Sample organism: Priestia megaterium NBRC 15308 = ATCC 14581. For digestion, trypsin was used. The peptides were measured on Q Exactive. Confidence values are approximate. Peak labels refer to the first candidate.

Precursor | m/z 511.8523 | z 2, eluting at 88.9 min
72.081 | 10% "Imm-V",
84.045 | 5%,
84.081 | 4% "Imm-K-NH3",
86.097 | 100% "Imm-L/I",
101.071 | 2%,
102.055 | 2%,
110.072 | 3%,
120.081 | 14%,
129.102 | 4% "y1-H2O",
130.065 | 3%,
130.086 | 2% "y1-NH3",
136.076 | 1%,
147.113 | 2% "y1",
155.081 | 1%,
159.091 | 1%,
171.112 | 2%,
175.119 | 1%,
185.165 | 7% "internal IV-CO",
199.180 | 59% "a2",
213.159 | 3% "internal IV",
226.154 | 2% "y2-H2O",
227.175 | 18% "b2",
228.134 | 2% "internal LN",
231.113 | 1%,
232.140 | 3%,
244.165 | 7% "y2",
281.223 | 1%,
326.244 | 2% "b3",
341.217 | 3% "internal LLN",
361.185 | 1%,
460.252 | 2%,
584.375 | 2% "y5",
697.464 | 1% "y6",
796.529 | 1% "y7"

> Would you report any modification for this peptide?
Nope.

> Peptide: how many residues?
9 amino acid residues.

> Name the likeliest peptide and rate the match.
LIVLLNLPK, probability 99%

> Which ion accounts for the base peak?
mz=86.097; ion=Imm-L/I; description=the immonium ion of leucine or isoleucine

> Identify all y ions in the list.
y1, y2, y5, y6 and y7.

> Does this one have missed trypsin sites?
There are none.